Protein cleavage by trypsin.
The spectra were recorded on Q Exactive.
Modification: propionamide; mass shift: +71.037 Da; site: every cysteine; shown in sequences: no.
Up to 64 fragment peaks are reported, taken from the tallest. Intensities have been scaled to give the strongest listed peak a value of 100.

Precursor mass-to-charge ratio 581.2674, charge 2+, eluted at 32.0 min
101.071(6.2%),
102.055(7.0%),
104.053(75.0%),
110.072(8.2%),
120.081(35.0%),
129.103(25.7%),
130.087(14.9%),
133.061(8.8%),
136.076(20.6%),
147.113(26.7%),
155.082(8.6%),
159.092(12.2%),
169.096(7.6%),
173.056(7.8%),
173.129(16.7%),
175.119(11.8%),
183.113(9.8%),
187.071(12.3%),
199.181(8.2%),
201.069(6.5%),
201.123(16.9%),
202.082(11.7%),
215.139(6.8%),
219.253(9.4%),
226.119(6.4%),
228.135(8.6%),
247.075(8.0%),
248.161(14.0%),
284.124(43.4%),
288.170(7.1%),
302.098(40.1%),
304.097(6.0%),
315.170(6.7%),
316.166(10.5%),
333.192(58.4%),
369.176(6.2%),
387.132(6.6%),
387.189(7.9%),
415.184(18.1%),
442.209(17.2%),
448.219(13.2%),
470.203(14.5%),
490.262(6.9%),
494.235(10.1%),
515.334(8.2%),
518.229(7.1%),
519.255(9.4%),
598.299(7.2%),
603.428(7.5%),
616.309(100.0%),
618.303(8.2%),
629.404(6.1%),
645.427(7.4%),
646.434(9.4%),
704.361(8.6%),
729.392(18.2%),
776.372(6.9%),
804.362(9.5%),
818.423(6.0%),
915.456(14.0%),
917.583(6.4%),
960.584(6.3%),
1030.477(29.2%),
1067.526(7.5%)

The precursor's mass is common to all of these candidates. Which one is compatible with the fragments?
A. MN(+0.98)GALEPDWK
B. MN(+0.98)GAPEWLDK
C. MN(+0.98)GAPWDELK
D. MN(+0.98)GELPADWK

Answer D: MN(+0.98)GELPADWK. Count the b and y ions that match: 7 for A, 5 for B, 5 for C and 10 for D.

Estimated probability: 0.99
What each peak is:
m/z 102.055: imm E
m/z 104.053: imm M
m/z 129.103: y1-H2O
m/z 130.087: y1-NH3
m/z 147.113: y1
m/z 159.092: imm W
m/z 169.096: internal-PA
m/z 173.056: internal-N(+0.98)G
m/z 187.071: internal-GE
m/z 247.075: b2
m/z 284.124: internal-PAD
m/z 302.098: internal-N(+0.98)GE
m/z 304.097: b3
m/z 316.166: y2-NH3
m/z 333.192: y2
m/z 415.184: internal-N(+0.98)GEL
m/z 448.219: y3
m/z 470.203: internal-PADW
m/z 519.255: y4
m/z 598.299: y5-H2O
m/z 616.309: y5
m/z 729.392: y6
m/z 915.456: y8
m/z 1030.477: y9